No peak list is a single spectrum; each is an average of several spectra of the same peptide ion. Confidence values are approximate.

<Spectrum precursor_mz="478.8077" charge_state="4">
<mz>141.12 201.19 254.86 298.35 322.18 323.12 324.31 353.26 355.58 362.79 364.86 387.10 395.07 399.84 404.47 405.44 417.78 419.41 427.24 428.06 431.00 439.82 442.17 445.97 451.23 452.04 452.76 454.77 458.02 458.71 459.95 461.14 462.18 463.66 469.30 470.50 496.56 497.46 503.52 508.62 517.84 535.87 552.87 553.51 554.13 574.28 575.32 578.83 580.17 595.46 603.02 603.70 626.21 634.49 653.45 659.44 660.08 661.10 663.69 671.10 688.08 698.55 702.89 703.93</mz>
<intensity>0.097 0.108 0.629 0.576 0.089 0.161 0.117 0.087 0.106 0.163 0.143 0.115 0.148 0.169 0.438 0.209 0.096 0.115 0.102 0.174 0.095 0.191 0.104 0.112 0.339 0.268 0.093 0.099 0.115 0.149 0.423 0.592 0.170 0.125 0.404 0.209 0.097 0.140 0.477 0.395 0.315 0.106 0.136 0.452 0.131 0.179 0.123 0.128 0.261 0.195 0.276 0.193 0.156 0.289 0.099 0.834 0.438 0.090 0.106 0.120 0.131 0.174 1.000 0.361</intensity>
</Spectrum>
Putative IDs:
  (itraq8)-VVAAYLLAVLSGK(itraq8) - very high
Elemental formula: C76[13C]14H154N20[15N]2O22
Calculated mass: 1911.2018 Da
Protein match: Large ribosomal subunit protein P2y (RPP2B, Q9SLF7)
Stretches of unproven order: Y5-L6, A8-V9
What each peak is:
* 451.23 = y_1
* 508.62 = y_2
* 254.86 = y_2++
* 595.46 = y_3
* 298.35 = y_3++
* 439.82 = y_6++
* 496.56 = y_7++
* 634.49 = y_9++
* 404.47 = b_1
* 503.52 = b_2
* 517.84 = b_7++
* 603.02 = b_9++
* 659.44 = b_10++
* 702.89 = b_11++

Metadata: Sample: Arabidopsis thaliana. Ion dissociation was performed by CID. Fragment tolerance: 0.5 m/z.